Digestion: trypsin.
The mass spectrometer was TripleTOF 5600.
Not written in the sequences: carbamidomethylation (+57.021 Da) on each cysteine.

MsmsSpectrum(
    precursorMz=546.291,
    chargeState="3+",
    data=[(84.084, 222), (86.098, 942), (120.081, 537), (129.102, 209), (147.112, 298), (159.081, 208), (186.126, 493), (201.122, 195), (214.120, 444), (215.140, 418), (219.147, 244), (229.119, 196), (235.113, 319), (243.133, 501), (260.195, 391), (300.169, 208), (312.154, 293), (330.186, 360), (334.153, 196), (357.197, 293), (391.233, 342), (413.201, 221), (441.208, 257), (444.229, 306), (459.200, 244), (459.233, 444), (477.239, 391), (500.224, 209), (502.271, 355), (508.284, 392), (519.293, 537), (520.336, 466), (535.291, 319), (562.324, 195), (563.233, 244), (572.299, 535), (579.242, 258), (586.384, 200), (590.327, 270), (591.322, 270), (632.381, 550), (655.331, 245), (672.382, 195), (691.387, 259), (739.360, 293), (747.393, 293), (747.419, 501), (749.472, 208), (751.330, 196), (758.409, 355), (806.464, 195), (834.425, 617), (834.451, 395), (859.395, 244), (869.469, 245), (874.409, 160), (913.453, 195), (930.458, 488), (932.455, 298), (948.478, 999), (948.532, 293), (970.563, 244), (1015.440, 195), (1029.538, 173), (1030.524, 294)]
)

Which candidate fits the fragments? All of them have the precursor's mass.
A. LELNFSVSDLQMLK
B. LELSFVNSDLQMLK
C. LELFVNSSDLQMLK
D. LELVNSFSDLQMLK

B

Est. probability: 0.99
Labelled peaks: y1 = 147.112, y2 = 260.195, y3 = 391.233, y4 = 519.293, y5 = 632.381, y6 = 747.419, y7 = 834.451, y8 = 948.478, b2 = 243.133, b5 = 590.327, y1-18 = 129.102, y4-17 = 502.271, y8-18 = 930.458, y9-18 = 1029.538, y9-17 = 1030.524, b5-18 = 572.299, a2 = 215.140, a5 = 562.324, immonium L/I = 86.098, immonium F = 120.081